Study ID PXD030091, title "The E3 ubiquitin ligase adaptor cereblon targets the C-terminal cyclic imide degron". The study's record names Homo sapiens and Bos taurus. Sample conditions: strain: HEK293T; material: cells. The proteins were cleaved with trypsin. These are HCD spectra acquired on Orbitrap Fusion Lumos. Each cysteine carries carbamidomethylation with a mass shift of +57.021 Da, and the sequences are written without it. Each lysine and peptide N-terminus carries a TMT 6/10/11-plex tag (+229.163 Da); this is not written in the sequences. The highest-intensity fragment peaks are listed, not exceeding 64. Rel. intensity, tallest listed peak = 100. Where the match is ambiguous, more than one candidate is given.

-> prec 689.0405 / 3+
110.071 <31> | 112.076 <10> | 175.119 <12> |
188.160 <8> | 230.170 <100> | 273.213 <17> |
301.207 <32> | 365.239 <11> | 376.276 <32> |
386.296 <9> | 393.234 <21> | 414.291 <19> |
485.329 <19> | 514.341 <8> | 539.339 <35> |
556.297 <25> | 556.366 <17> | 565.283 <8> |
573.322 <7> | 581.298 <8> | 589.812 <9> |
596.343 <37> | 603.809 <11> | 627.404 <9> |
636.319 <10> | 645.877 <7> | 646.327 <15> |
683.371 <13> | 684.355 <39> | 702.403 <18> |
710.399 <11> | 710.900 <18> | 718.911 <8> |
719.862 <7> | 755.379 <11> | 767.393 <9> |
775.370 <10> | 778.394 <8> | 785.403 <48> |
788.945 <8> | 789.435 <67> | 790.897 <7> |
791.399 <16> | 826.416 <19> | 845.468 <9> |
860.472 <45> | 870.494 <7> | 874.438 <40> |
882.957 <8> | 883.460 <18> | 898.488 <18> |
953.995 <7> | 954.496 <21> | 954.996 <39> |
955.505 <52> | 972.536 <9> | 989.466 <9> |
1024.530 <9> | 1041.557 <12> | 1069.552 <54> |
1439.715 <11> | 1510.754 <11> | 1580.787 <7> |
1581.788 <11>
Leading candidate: LAAAQAASQHVFRFYR (confidence 60%)
Measured neutral mass: 2064.100 Da
Fragment annotation: y1 175.119, y7 1024.530, y12++ 755.379, y13 1580.787, y13++ 790.897, y14++ 826.416, b2 414.291, b3 485.329, b4 556.366, b9 1041.557, b10++ 589.812, y6-NH3 870.494, b10-NH3++ 581.298, a2 386.296, precursor-NH3+++ 683.371, imm(H) 110.071, cleaved tag 230.170, y13 13C 1581.788